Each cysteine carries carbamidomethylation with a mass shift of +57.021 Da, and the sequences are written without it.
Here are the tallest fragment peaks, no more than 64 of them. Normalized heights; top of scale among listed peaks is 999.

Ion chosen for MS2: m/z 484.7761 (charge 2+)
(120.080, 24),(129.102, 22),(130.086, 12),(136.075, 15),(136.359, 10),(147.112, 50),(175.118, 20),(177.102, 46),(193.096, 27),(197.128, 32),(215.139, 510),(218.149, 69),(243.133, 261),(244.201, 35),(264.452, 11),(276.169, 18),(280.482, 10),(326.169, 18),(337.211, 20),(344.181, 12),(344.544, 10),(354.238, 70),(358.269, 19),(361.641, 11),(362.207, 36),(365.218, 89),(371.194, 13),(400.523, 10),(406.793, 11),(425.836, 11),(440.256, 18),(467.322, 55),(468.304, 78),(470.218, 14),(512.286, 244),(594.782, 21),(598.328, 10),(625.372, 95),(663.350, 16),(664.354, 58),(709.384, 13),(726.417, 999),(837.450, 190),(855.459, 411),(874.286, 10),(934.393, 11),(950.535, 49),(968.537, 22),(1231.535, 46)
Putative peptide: LETIFFAK [confident]
Modifications: none; Molecular formula: C48H73N9O12; Calculated mass: 967.5379 Da; Source protein: Ubiquitin carboxyl-terminal hydrolase isozyme L5 (Uchl5, Q9WUP7); Position in protein: 74-81; Taxon: Mus musculus; Residues whose order the peaks leave open: none
Peak identities: 120.080 (imm. F); 129.102 (y(1)-H2O); 130.086 (y(1)-NH3); 147.112 (y(1)); 215.139 (a(2)); 218.149 (y(2)); 243.133 (b(2)); 326.169 (b(3)-H2O); 344.181 (b(3)); 362.207 (internal TIF); 365.218 (y(3)); 512.286 (y(4)); 625.372 (y(5)); 709.384 (y(6)-NH3); 726.417 (y(6)); 837.450 (y(7)-H2O); 855.459 (y(7)); 968.537 (p)

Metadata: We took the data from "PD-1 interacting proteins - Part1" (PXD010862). Source species: Mus musculus. Sample details: material: CD4+ effector T cells; extract: Strep-Tactin affinity purification of PD-1 complexes. Enzyme used for proteolysis: trypsin. Instrument = Orbitrap Fusion Lumos. Peaks come from MaxQuant's processed lists, in which most multiply charged fragments are given as 1+.